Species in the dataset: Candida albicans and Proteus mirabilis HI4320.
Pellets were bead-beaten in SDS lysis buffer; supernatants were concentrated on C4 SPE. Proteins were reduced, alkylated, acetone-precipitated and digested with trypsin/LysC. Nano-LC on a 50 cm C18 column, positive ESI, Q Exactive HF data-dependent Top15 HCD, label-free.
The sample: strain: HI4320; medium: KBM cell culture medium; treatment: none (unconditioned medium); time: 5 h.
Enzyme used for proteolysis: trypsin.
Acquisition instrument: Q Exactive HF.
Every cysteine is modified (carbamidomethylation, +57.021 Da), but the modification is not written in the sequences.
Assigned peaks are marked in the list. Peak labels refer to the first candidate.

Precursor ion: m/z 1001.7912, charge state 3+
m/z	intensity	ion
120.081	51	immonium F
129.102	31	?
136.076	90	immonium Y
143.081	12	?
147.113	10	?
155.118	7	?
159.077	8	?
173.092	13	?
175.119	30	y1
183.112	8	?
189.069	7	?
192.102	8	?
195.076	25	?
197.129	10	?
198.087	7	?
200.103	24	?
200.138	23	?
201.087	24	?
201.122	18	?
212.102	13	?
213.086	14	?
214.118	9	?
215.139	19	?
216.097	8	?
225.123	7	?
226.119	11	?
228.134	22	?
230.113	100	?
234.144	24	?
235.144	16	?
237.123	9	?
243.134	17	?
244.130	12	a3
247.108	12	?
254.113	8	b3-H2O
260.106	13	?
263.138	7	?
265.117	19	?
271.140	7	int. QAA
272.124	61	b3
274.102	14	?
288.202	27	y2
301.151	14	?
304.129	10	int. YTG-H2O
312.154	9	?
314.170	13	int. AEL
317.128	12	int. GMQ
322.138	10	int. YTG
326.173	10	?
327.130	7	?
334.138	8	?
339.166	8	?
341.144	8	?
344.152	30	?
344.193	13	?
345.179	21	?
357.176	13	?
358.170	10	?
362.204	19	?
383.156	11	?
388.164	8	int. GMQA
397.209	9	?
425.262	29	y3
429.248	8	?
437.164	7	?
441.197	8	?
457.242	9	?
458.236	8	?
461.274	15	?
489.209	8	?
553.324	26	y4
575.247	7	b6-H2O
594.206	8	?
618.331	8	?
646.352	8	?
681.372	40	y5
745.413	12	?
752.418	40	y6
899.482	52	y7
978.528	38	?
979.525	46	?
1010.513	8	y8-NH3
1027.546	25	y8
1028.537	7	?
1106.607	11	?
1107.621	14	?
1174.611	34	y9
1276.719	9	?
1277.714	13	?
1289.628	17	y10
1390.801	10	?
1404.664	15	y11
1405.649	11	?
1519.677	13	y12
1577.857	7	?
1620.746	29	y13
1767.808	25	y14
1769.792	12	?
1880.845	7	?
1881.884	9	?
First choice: GDVYTGMQAAELFTDDDFQFAQQHLR
Certainty: 0.99
Modifications: none
Monoisotopic mass: 3002.3505 Da
Explained intensity: 40%
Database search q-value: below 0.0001
From protein: UPF0246 protein PMI0005 (PMI0005, B4F2V1)
Residues: 85-110
Neutral mass: 3002.352 Da
Likely interfering peptide: TQNIELTAQYDFADLGIKPSLGYVQSK, 3+, precursor 1000.52. Ions: y1 147.113, b2 230.113, y2 234.144, y3 362.204, b4 457.242, y4 461.274, y9 978.528, y12 1276.719